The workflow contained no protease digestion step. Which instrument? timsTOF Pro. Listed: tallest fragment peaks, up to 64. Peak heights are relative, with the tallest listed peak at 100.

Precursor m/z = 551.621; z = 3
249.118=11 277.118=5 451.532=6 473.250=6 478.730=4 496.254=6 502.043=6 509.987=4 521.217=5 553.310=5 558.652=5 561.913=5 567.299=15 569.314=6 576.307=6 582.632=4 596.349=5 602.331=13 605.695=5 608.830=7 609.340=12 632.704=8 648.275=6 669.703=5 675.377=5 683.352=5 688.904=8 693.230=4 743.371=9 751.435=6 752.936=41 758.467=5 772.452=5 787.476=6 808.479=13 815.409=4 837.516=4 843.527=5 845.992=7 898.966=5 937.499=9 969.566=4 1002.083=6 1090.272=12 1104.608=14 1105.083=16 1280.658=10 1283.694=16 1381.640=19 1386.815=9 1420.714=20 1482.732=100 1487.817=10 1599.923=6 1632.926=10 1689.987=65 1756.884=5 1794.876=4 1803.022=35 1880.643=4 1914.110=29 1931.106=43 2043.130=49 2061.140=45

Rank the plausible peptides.
AVTTEDVEKLAAFMK
Est. probability: 99%

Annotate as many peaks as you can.
478.730 -> b9-NH3++; 496.254 -> y4; 567.299 -> y5; 576.307 -> y10++; 808.479 -> y7; 937.499 -> y8; 1280.658 -> y11; 1482.732 -> y13

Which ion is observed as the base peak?
m/z 1482.732 is identified as y13, representing the last 13 residues (TTEDVEKLAAFMK), charge 1+.

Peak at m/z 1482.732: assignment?
The peak at m/z 1482.732 belongs to y13, i.e. the last 13 residues (TTEDVEKLAAFMK), charge 1+.